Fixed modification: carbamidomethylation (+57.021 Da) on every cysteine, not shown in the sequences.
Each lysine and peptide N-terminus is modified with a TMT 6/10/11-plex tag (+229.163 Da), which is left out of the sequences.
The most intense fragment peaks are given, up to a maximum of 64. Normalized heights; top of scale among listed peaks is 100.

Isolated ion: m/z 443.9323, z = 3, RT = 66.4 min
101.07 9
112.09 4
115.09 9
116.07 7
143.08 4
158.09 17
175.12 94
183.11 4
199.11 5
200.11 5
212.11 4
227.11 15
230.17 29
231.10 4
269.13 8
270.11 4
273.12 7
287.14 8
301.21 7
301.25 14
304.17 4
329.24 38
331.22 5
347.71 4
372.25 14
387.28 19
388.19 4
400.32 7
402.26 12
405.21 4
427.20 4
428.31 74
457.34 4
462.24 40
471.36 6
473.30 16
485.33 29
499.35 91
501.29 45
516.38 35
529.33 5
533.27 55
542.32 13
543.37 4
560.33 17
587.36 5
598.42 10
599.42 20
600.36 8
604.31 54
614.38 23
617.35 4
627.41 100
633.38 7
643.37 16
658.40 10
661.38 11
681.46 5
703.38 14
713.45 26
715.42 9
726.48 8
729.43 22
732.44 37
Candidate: VVAQVAAGTER
Match probability: 99%
Chemical formula: C54[13C]4H101N16[15N]O18
Backbone bonds with an ion: 10 of 10
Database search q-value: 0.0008
Source protein: CO dehydrogenase/acetyl-CoA synthase delta subunit, TIM barrel (Dhaf_2796, B8FXA1)
Residues: 143-153
Peaks accounted for: 101.07: imm. Q; 112.09: imm. R-17; 115.09: internal AA-28; 143.08: internal AA; 158.09: y1-17; 175.12: y1; 200.11: internal AQ; 230.17: whole tag; 231.10: internal TE; 287.14: y2-17; 301.25: a1; 304.17: y2; 329.24: b1; 388.19: y3-17; 400.32: a2; 405.21: y3; 428.31: b2; 462.24: y4; 471.36: a3; 499.35: b3; 533.27: y5; 599.42: a4; 604.31: y6; 627.41: b4; 703.38: y7; 726.48: b5

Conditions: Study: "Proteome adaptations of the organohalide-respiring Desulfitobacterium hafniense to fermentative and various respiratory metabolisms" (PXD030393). This one is from Desulfitobacterium hafniense DCB-2. Conditions of this sample: strain: DCB-2; material: cells; extract: OFF-Gel peptide fraction; fraction: 06. The proteins had been digested by trypsin. Spectra from Orbitrap Fusion Lumos, fragmentation method HCD.